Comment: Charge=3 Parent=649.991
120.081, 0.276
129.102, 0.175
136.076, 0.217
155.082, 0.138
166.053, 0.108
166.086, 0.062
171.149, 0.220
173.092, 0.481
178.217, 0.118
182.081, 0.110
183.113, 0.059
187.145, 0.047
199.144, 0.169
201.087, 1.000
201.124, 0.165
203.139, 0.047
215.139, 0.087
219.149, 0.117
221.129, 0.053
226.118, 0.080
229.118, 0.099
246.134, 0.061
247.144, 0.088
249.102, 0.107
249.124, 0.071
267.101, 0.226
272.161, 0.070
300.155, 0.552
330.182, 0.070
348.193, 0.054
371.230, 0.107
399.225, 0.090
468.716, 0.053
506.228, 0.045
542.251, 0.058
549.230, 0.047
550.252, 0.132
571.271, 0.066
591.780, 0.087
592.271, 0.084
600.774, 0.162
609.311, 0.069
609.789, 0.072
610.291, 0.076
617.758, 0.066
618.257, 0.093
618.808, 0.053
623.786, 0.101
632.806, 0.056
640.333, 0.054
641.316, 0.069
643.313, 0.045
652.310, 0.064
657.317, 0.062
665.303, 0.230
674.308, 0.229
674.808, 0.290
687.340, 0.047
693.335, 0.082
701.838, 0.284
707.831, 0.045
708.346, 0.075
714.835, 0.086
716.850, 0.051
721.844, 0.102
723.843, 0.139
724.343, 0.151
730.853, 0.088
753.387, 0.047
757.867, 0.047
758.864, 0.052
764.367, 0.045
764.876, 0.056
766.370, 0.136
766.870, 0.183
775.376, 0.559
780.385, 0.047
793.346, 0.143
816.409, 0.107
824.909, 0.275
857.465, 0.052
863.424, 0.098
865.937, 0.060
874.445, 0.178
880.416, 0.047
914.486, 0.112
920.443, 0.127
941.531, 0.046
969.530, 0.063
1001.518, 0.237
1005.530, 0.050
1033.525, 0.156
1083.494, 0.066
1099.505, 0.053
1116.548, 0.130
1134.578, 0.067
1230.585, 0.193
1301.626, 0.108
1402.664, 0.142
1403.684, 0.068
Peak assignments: 203.139 -> y2+ +IA, 857.465 -> y7+, 914.486 -> y8+ +G, 1001.518 -> y9+ +S, 1116.548 -> y10+ +D, 1230.585 -> y11+ +N, 1301.626 -> y12+ +A, 1402.664 -> y13+ +T, 701.838 -> y13++, 775.376 -> y14++ +F, 824.909 -> y15++ +V, 874.445 -> y16++ +V, 201.087 -> b2+ +AE, 300.155 -> b3+ +V, 399.225 -> b4+ +V, 766.370 -> y14-H2O++, 865.937 -> y16-NH3++, 173.092 -> a2+, 272.161 -> a3+, 371.230 -> a4+, 155.082 -> int. GP, 171.149 -> int. VV-CO, 187.145 -> int. TI-CO, 199.144 -> int. VV, 201.124 -> int. EV-CO, 215.139 -> int. TI, 219.149 -> int. VF-CO, 221.129 -> int. FT-CO, 229.118 -> int. EV, 247.144 -> int. VF, 249.124 -> int. FT, 330.182 -> int. VFT-H2O, 348.193 -> int. VFT, 120.081 -> imm. F, 136.076 -> imm. Y, 766.870 -> y14-H2O++ 13C
Ranking:
  AEVVFTANDSGPRHYTIA - very high, 99%
Mods: none
Matched intensity: 55%
Protein match: Transthyretin (TTR, O46375)
Position in protein: 111-128
Organism: Bos taurus

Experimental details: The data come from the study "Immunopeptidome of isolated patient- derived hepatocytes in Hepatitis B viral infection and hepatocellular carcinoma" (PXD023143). Sample: Homo sapiens. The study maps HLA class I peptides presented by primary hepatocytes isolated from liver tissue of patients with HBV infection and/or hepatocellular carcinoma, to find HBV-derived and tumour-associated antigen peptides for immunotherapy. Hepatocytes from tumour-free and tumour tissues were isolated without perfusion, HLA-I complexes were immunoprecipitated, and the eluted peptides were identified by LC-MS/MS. Sample conditions: extract: HLA-I bound peptides (immunoprecipitation). Digestion protocol: none (no protease). The peptide ions were fragmented by HCD; the mass spectrometer was Orbitrap Fusion Lumos.